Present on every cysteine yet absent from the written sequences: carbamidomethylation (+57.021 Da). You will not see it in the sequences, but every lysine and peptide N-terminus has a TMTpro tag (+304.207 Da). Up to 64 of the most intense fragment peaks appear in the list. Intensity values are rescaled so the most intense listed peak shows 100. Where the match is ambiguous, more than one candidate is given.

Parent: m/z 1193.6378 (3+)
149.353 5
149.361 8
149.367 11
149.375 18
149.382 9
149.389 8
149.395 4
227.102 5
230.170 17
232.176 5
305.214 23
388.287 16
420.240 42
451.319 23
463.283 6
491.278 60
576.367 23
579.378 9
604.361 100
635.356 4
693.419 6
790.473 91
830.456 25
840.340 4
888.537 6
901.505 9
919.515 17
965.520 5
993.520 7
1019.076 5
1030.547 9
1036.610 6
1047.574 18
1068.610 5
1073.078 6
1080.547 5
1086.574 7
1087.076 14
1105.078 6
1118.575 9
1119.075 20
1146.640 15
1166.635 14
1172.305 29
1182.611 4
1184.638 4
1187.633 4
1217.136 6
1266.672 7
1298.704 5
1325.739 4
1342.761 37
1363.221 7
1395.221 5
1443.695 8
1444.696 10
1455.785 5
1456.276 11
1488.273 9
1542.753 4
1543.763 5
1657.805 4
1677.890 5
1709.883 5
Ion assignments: int. PE 227.10, tag ion 305.21, b1 420.24, y1 451.32, a2 463.28, b2 491.28, a3 576.37, y2 579.38, b3 604.36, y3 693.42, y4 790.47, b5 830.46, y5-18 901.51, y5 919.52, a6 965.52, b6 993.52, y12^2 1019.08, y6-17 1030.55, y6 1047.57, y13^2 1068.61, b7 1080.55, b14^2 1119.08, y7 1146.64, prec-64^3 1172.31, prec-18^3 1187.63, b16^2 1217.14, b17^2 1266.67, y9-17 1325.74, y9 1342.76, b19^2 1395.22, b10 1443.70, b10 isotope 1444.70, y20-64^2 1456.28, y20^2 1488.27, b11 1542.75, b11 isotope 1543.76
First choice: DALPEYSTFDVN(deam)M(ox)KPVVQEPNQK (confidence 90%) / DALPEYSTFDVNM(ox)KPVVQEPNQK picked at isotope +1 (confidence 5%)
Theoretical neutral mass: 3577.8796 Da
Bond coverage: 16 of 22
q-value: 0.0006
Protein's organism: Homo sapiens
Precursor neutral mass: 3577.892 Da
Order taken from the database: P4-E5, T8-D10, N12-K14, P15-V16

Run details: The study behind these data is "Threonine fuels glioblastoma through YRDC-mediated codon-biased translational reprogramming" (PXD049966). The sample analysed here came from Homo sapiens. Conditions of this sample: strain: GSC456; material: glioblastoma stem cells; health: glioblastoma; fraction: 04. Digestion enzyme: trypsin. The instrument in this experiment was Orbitrap Fusion Lumos; ions were fragmented by HCD.